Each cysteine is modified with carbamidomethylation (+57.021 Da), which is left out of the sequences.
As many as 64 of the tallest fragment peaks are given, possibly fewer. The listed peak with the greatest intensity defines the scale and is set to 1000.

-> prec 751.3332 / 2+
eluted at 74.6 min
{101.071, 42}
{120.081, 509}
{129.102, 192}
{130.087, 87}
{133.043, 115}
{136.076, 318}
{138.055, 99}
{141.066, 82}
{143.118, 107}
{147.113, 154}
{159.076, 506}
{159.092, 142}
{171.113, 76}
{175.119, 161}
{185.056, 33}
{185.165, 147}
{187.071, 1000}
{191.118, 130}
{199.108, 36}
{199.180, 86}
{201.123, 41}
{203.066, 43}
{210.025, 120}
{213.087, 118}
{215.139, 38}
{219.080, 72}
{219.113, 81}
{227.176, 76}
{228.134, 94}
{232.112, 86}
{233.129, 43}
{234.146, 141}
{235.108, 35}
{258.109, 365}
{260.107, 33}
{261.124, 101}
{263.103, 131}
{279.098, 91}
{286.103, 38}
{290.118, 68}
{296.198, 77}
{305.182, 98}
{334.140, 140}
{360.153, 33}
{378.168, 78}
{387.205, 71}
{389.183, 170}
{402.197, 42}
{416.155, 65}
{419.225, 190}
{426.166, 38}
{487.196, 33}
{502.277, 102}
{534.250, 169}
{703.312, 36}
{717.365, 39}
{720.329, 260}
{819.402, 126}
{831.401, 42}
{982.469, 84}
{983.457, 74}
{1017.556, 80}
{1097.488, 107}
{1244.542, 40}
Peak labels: 147.113 y1 +K, 234.146 y2 +S, 305.182 y3 +A, 419.225 y4 +N, 534.250 y5 +D, 720.329 y6 +W, 819.402 y7 +V, 982.469 y8 +Y, 1097.488 y9 +D, 1244.542 y10 +F, 187.071 b2 +DA, 258.109 b3 +A, 129.102 y1-H2O, 130.087 y1-NH3, 402.197 y4-NH3, 703.312 y6-NH3, 159.076 a2, 191.118 internal AF-CO, 219.113 internal AF, 235.108 internal FD-CO, 263.103 internal FD, 279.098 internal DY, 334.140 internal AFD, 378.168 internal DYV, 416.155 internal WDN, 426.166 internal FDY, 487.196 internal WDNA, 120.081 Imm-F, 136.076 Imm-Y, 159.092 Imm-W
Proposed peptide: DAAFDYVWDNASK (confident)
Modified residues: none | Error: -0.2 ppm | Explained intensity: 67% | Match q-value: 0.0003 | From protein: NAD-dependent epimerase/dehydratase domain-containing protein (PTTT1_LOCUS5212, A0A8J9S034) | Stretches of unproven order: D1-A2

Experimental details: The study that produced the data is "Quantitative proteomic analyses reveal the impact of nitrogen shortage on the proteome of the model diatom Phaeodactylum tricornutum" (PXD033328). Sampled organism(s): Phaeodactylum tricornutum. Sample details: strain: Pt1 CCMP2561; material: cells; time: 7 days. The digest was prepared with trypsin. Spectra from Q Exactive HF, fragmentation method HCD.